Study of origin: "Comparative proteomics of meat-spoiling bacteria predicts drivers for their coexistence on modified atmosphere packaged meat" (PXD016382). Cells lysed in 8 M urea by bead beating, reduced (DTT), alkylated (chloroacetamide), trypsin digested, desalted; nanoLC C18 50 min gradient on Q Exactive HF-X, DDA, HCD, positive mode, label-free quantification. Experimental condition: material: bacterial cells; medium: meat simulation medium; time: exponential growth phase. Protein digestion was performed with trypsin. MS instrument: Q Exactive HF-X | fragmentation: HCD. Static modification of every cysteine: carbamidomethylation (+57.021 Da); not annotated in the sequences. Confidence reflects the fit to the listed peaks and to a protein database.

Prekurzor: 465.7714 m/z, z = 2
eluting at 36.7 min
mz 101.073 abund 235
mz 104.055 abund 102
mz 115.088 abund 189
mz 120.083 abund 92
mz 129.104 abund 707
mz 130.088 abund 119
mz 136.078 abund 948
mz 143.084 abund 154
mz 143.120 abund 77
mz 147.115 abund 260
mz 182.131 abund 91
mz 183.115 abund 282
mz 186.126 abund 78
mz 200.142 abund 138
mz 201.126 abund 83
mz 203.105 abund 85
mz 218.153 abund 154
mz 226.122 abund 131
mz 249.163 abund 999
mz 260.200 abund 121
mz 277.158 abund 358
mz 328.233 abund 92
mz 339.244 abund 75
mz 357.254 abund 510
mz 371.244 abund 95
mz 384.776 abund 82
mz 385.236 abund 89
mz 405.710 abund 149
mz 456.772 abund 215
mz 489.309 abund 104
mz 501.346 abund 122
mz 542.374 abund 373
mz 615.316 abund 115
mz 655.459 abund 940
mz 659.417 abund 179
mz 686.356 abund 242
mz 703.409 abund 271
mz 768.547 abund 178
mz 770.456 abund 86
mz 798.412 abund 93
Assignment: KADEVQIK [0.90]
Modifications: none
Molecular formula: C40H71N11O14
Error: +10.8 ppm
Backbone bonds with an ion: 3 of 7
Protein match: Cna B-type domain-containing protein (RAK27_14770, A0AAW9JWC4)
Organism: Carnobacterium maltaromaticum
Residues the ladder does not order: K1-A2, D3-Q6
Explained peaks: y1-NH3 = 130.088, y1 = 147.115, b2-H2O = 182.131, b2-NH3 = 183.115, b2 = 200.142, y2 = 260.200